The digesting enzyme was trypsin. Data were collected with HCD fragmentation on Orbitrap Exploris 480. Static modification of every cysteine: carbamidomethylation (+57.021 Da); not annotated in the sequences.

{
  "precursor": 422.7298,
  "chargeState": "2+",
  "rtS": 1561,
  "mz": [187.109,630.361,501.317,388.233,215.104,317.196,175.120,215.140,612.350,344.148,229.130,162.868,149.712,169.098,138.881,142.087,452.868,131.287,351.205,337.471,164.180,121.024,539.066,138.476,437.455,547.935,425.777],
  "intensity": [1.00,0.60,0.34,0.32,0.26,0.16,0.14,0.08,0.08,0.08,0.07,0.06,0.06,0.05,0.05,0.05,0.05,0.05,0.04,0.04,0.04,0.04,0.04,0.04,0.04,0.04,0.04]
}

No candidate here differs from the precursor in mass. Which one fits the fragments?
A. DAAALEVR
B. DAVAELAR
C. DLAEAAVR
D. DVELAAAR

D (DVELAAAR). Matches (b and y ions) = 1 for A, 1 for B, 1 for C and 7 for D.

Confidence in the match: near certain
Identified fragments:
175.120	y1
317.196	y3
388.233	y4
501.317	y5
630.361	y6
215.104	b2
344.148	b3
229.130	y2-NH3
612.350	y6-H2O
187.109	a2